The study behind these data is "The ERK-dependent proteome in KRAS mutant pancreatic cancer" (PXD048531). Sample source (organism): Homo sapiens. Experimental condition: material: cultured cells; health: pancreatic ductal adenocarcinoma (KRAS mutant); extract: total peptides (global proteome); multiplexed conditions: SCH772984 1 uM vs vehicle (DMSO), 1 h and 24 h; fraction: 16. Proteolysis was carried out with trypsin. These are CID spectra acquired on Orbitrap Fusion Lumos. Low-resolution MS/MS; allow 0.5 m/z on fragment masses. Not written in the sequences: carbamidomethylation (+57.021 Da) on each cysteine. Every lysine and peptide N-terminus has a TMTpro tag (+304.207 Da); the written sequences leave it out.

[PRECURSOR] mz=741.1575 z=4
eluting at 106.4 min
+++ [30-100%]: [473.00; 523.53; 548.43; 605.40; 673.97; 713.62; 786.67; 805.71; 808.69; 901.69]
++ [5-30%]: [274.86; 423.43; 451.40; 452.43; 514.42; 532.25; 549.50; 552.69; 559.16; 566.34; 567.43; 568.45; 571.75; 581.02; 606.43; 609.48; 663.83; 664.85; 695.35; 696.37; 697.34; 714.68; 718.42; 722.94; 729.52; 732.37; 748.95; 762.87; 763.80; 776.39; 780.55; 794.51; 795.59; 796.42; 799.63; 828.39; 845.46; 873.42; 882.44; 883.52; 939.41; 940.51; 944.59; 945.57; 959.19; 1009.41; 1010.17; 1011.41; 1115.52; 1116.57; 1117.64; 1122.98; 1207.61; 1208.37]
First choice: AQVEIVTDGEEPAEMIQVLGPK
Match confidence: 0.99
Runners-up: none found
PTMs: only the fixed ones
Molecular formula: C118[13C]14H219N27[15N]4O42S
Calculated mass: 2960.6026 Da
Backbone bonds with an ion: 12 of 21
Taxon: Homo sapiens
Order not fixed by the main ion series: A1-E4, G9-E10, E11-P12, A13-I16, Q17-V18
Assignments: 548.43 [y2], 605.40 [y3], 786.67 [b12^2], 673.97 [b10^2], 901.69 [y14^2], 523.53 [b7^2], 808.69 [y12^2], 944.59 [b6], 845.46 [b5], 959.19 [y15^2], 274.86 [y2^2], 606.43 [y3 13C], 451.40 [y1], 1009.41 [y16^2 or b16^2], 549.50 [y2 13C], 718.42 [y4], 799.63 [y12-H2O^2 or y5-H2O], 732.37 [b4], 945.57 [y6], 729.52 [b11-H2O^2], 1207.61 [b20^2], 1115.52 [y18^2]